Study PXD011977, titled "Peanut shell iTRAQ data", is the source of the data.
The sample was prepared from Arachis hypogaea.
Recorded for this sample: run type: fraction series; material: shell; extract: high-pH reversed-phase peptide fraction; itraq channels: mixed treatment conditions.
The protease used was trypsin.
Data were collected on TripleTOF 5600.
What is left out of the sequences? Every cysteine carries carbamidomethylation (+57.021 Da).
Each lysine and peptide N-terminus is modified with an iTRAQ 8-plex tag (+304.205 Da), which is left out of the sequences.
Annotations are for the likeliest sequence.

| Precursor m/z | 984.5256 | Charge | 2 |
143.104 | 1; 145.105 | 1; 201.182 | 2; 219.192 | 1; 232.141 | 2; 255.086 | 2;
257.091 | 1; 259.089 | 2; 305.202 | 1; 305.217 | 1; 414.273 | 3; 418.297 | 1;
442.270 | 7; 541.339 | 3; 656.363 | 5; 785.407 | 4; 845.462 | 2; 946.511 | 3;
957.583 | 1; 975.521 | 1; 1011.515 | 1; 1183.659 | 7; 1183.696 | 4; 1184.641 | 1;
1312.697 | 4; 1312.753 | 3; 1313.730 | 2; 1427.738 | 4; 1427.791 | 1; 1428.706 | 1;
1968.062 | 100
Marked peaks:
232.141,y2 +GR
957.583,y9
1183.659,y11 +PE
1312.697,y12 +E
1427.738,y13 +D
442.270,b1 +H
541.339,b2 +V
656.363,b3 +D
785.407,b4 +E
1011.515,b6 +PE
414.273,a1
975.521,precursor-18^2
1968.062,precursor
305.217,whole tag
Candidates, best first:
1. HVDEPELVSALLEGR	probable, 90%
PTMs: only the fixed ones
Theoretical neutral mass: 1967.0631 Da
Share of listed intensity explained: 82%
Cleavages seen: 6 of 14
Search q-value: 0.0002
Observed mass: 1967.037 Da
Residues the ladder does not order: P5-E6, L7-E13, G14-R15